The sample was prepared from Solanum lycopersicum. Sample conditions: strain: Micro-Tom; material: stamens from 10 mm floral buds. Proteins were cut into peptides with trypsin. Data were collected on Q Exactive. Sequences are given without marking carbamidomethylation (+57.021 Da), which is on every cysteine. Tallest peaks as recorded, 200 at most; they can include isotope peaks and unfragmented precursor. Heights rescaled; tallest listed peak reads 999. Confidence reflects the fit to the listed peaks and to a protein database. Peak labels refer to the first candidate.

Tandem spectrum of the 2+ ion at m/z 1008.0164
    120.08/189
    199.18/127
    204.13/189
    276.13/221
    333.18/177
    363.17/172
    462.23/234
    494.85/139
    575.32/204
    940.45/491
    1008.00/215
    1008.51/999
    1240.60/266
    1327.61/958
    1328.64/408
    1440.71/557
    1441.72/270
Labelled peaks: 204.13 -> y2+ +GK | 333.18 -> y3+ +E | 940.45 -> y9+ | 1240.60 -> y12+ +NSV | 1327.61 -> y13+ +S | 1440.71 -> y14+ +I | 462.23 -> b4+ | 575.32 -> b5+ +L | 276.13 -> internal FQ | 363.17 -> internal SFQ | 120.08 -> immonium F
Hits:
1. VSFQLISNSVHDANGLEGK (90%)
PTMs: none
Bonds covered: 7 of 18